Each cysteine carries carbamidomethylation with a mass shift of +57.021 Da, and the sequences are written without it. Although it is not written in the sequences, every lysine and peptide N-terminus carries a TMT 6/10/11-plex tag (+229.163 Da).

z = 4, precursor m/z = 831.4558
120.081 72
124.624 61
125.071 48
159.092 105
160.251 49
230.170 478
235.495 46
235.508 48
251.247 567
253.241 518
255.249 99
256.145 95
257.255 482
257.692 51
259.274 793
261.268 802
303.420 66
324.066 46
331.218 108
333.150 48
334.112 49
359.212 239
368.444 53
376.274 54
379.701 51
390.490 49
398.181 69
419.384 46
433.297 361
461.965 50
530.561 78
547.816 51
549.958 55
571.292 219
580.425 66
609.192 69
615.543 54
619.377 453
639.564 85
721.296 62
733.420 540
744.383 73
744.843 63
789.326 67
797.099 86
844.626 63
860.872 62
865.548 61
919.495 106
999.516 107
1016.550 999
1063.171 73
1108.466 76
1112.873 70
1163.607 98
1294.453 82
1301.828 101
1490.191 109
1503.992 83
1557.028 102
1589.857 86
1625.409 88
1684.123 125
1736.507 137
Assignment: EPDGKPYDKNQSLFPWNWGK
ID confidence: probable
Could also be: -
Modified residues: only the fixed ones
Elemental formula: C144[13C]16H236N32[15N]4O40
Calculated mass: 3321.7958 Da
Mass error: -0.5 ppm
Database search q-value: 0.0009
Measured neutral mass: 3321.794 Da
Order taken from the database: P2-D3, G4-L13
Annotated peaks:
| m/z | ion |
|---|---|
| 376.274 | y1 |
| 433.297 | y2 |
| 619.377 | y3 |
| 733.420 | y4 |
| 919.495 | y5 |
| 1016.550 | y6 |
| 1163.607 | y7 |
| 359.212 | b1 |
| 571.292 | b3 |
| 999.516 | y6-NH3 |
| 331.218 | a1 |
| 398.181 | int PWN |
| 120.081 | immonium F |
| 159.092 | immonium W |
| 230.170 | whole tag |

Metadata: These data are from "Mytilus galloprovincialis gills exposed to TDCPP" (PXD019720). Material from Mytilus galloprovincialis was analysed. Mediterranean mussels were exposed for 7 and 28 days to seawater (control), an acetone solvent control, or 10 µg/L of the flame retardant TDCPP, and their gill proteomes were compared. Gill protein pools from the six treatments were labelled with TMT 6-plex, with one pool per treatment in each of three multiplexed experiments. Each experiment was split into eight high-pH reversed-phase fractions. Experimental condition: run type: fraction series; material: gills; mixed conditions: control, solvent control (acetone) and TDCPP 10 µg/L at 7 and 28 days; extract: high pH reversed-phase peptide fraction; fraction: fraction 7. Protease for the digest: trypsin. Acquired on LTQ Orbitrap Elite.